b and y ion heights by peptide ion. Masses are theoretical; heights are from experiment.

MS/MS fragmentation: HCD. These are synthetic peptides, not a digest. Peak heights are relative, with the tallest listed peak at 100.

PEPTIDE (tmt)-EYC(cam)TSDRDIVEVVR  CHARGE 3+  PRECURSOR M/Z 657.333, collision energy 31
[
175.119  60 [y1]
274.187  3 [y2]
359.213  10 [b1]
373.256  22 [y3]
493.293  63 [y8 2+]
502.298  13 [y4]
522.276  7 [b2]
550.807  2 [y9 2+]
571.261  13 [b7 2+]
594.323  2 [y10 2+]
601.367  23 [y5]
628.774  33 [b8 2+]
644.846  5 [y11 2+]
682.307  7 [b3]
685.316  12 [b9 2+]
714.451  23 [y6]
724.862  3 [y12 2+]
734.851  18 [b10 2+]
783.354  7 [b4]
799.372  100 [b11 2+]
806.393  16 [y13 2+]
829.478  16 [y7]
848.906  67 [b12 2+]
870.386  4 [b5]
898.440  46 [b13 2+]
985.413  30 [b6]
]

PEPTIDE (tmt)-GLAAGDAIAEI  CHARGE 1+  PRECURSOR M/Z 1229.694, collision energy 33
[
287.192  8 [b1]
400.276  22 [b2]
445.266  3 [y4]
471.313  31 [b3]
542.350  24 [b4]
599.371  9 [b5]
714.398  100 [b6]
785.435  66 [b7]
898.520  50 [b8]
969.557  25 [b9]
1098.599  25 [b10]
]

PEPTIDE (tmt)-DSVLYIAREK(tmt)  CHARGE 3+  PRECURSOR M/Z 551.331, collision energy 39
[
331.213  5 [y3 2+]
345.197  32 [b1]
366.732  6 [y4 2+]
376.276  44 [y1]
423.274  3 [y5 2+]
432.229  24 [b2]
504.806  3 [y6 2+]
505.318  51 [y2]
531.298  60 [b3]
561.348  10 [y7 2+]
574.337  10 [b8 2+]
610.882  6 [y8 2+]
638.859  5 [b9 2+]
644.382  100 [b4]
654.398  30 [y9 2+]
661.419  3 [y3]
732.457  3 [y4]
807.445  43 [b5]
845.541  3 [y5]
920.529  5 [b6]
991.566  6 [b7]
1008.604  5 [y6]
1121.688  3 [y7]
]

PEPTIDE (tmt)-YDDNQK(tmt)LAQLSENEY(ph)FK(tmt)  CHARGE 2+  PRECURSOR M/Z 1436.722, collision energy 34
[
376.276  100 [y1]
393.234  20 [b1]
508.260  70 [b2]
523.344  64 [y2]
623.287  98 [b3]
737.330  15 [b4]
766.374  48 [y3]
865.389  22 [b5]
895.416  17 [y4]
932.496  11 [b12 2+]
1009.459  42 [y5]
1054.039  11 [b14 2+]
1125.582  40 [y14 2+]
1183.096  37 [y15 2+]
1222.647  45 [b6]
1225.534  33 [y7]
1240.609  10 [y16 2+]
1335.731  24 [b7]
1406.768  12 [b8]
1534.827  15 [b9]
1647.911  13 [b10]
]

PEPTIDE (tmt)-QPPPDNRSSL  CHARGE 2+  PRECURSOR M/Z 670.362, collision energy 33
[
219.134  1 [y2]
358.229  100 [b1]
443.225  5 [y8 2+]
455.282  5 [b2]
491.751  15 [y9 2+]
517.783  6 [b7 2+]
561.299  2 [b8 2+]
576.310  46 [y5]
604.815  3 [b9 2+]
764.414  23 [b5]
788.390  3 [y7]
885.442  6 [y8]
982.495  67 [y9]
]

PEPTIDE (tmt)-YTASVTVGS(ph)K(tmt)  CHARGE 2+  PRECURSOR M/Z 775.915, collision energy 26
[
376.276  100 [y1]
393.234  66 [b1]
494.281  35 [b2]
565.318  36 [b3]
600.296  10 [y3]
652.350  44 [b4]
699.364  6 [y4]
751.419  43 [b5]
800.412  11 [y5]
852.466  31 [b6]
951.535  23 [b7]
986.512  6 [y7]
1008.556  10 [b8]
1158.597  6 [y9]
]

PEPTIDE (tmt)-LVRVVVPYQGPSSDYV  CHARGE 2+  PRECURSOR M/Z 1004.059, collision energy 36
[
281.150  22 [y2]
343.254  18 [b1]
396.177  1 [y3]
442.323  9 [b2]
483.209  2 [y4]
570.241  1 [y5]
578.376  17 [b8 2+]
598.424  17 [b3]
642.406  46 [b9 2+]
667.293  21 [y6]
670.916  45 [b10 2+]
697.492  10 [b4]
719.443  6 [b11 2+]
724.315  18 [y7]
762.959  17 [b12 2+]
796.561  41 [b5]
806.475  6 [b13 2+]
852.373  5 [y8]
863.988  86 [b14 2+]
895.629  100 [b6]
945.520  6 [b15 2+]
992.682  3 [b7]
1015.437  1 [y9]
1112.490  11 [y10]
1155.745  28 [b8]
1211.558  2 [y11]
1283.804  36 [b9]
1340.825  25 [b10]
1524.910  2 [b12]
1664.864  1 [y15]
1726.969  3 [b14]
]

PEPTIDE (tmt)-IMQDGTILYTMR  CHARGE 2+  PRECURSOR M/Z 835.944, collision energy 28
[
175.119  33 [y1]
343.254  67 [b1]
717.380  100 [b4]
954.508  100 [y8]
1328.634  67 [y11]
]

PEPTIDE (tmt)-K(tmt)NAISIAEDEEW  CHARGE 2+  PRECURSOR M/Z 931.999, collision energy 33
[
205.097  11 [y1]
334.140  4 [y2]
543.358  45 [b6 2+]
578.876  47 [b7 2+]
587.428  8 [b1]
643.398  37 [b8 2+]
700.911  100 [b9 2+]
765.432  55 [b10 2+]
772.508  9 [b3]
778.289  1 [y6]
829.954  46 [b11 2+]
885.592  13 [b4]
972.624  10 [b5]
1085.708  7 [b6]
1156.745  6 [b7]
1285.788  3 [b8]
1400.815  3 [b9]
]

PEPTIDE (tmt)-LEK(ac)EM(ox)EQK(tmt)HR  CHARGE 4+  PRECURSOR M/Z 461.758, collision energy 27
[
156.593  6 [y2 2+]
175.119  25 [y1]
312.178  7 [y2]
321.705  24 [b3 2+]
335.222  11 [y3 2+]
343.254  17 [b1]
358.529  17 [y6 3+]
386.226  14 [b4 2+]
399.251  23 [y4 2+]
401.543  8 [y7 3+]
458.245  29 [y8 3+]
459.744  15 [b5 2+]
463.772  83 [y5 2+]
472.297  36 [b2]
511.618  3 [b8 3+]
524.265  5 [b6 2+]
537.290  100 [y6 2+]
557.304  14 [b9 3+]
601.811  65 [y7 2+]
642.402  32 [b3]
686.864  7 [y8 2+]
766.923  5 [b8 2+]
771.445  18 [b4]
]

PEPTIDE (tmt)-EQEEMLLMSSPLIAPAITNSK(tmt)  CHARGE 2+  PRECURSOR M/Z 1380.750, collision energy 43
[
359.213  34 [b1]
376.276  20 [y1]
463.308  23 [y2]
487.271  30 [b2]
577.351  17 [y3]
616.314  43 [b3]
678.398  31 [y4]
745.357  100 [b4]
791.482  11 [y5]
862.520  3 [y6]
876.397  95 [b5]
959.572  39 [y7]
989.481  69 [b6]
1030.609  17 [y8]
1102.565  37 [b7]
1143.693  3 [y9]
1233.606  10 [b8]
1320.638  4 [b9]
1353.830  3 [y11]
1407.670  2 [b10]
]

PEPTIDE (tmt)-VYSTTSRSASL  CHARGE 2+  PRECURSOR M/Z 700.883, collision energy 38
[
132.102  12 [y1]
219.134  35 [y2]
290.171  2 [y3]
329.239  100 [b1]
377.203  2 [y4]
492.302  32 [b2]
512.785  32 [b7 2+]
533.304  5 [y5]
556.301  12 [b8 2+]
579.334  20 [b3]
591.819  11 [b9 2+]
620.336  11 [y6]
635.335  28 [b10 2+]
680.382  31 [b4]
721.384  9 [y7]
781.429  24 [b5]
822.432  12 [y8]
868.461  14 [b6]
909.464  24 [y9]
1072.527  60 [y10]
]

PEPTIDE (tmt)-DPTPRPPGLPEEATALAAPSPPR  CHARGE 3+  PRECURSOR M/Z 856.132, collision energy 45
[
175.119  51 [y1]
272.172  10 [y2]
345.197  100 [b1]
369.224  24 [y3]
398.729  4 [b5 2+]
442.250  8 [b2]
456.257  6 [y4]
524.293  3 [b8 2+]
543.298  27 [b3]
553.309  23 [y5]
580.835  14 [b9 2+]
624.346  12 [y6]
693.883  12 [b11 2+]
695.383  15 [y7]
758.404  21 [b12 2+]
793.922  13 [b13 2+]
808.468  8 [y8]
844.446  15 [b14 2+]
879.505  9 [y9]
879.965  11 [b15 2+]
885.973  2 [y18 2+]
936.507  4 [b16 2+]
980.552  9 [y10]
1051.589  14 [y11]
1099.586  3 [b20 2+]
1111.600  6 [y22 2+]
1180.632  9 [y12]
1309.675  4 [y13]
1386.758  8 [b11]
1406.727  23 [y14]
1576.833  4 [y16]
1673.886  6 [y17]
1770.938  8 [y18]
]

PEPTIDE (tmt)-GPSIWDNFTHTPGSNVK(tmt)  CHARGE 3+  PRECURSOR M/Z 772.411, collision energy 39
[
287.192  5 [b1]
376.276  31 [y1]
415.750  4 [y6 2+]
471.276  10 [b3]
475.344  10 [y2]
584.361  31 [b4]
589.387  5 [y3]
676.419  8 [y4]
692.846  5 [b10 2+]
733.441  16 [y5]
743.370  4 [b11 2+]
770.440  11 [b5]
830.493  100 [y6]
885.467  33 [b6]
931.541  15 [y7]
999.510  25 [b7]
1068.600  4 [y8]
1146.578  16 [b8]
1247.626  18 [b9]
]